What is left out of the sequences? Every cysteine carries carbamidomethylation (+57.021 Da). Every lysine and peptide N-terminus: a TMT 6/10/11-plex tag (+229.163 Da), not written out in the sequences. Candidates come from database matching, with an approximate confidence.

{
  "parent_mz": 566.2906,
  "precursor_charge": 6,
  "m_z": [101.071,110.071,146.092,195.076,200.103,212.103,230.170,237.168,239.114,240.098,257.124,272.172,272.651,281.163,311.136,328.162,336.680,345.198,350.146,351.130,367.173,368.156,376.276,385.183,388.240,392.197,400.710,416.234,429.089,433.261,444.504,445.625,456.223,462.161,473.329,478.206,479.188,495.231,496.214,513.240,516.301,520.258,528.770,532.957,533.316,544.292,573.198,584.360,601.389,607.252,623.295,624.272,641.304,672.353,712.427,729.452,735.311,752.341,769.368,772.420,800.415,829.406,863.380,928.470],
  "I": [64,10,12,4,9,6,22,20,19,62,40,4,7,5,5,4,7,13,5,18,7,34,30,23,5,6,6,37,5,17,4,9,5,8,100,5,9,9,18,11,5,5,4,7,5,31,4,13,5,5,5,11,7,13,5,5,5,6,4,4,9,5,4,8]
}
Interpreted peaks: immonium Q at 101.071, cleaved tag at 230.170, y2^2+ at 237.168, AQQ internal at 328.162, b1 at 345.198, y1 at 376.276, QQQ internal at 385.183, a2 at 388.240, b2 at 416.234, AQQQ internal at 456.223, y2 at 473.329, QQQQ internal at 513.240, a3 at 516.301, b3 at 544.292, y3-17 at 584.360, y3 at 601.389, b4 at 672.353, y4-17 at 712.427, y4 at 729.452, a5 at 772.420, b5 at 800.415, b6 at 928.470
Peptide: DAQQQQQQQQQQQQQQQQQAQQPK, 0.90
Modifications: only the fixed ones; Error: +0.5 ppm; Intensity explained: 50%; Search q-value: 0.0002

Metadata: Sample: Rattus norvegicus. Sample details: strain: INS-1E; material: cell lysate; medium: Krebs-Ringer bicarbonate HEPES buffer; extract: TiO2 phosphopeptide-enriched; multiplexed conditions: high glucose 16.7 mM and low glucose 2.5 mM at 5, 30 and 60 min. Proteolytic enzyme: trypsin. Instrument used: LTQ Orbitrap Elite.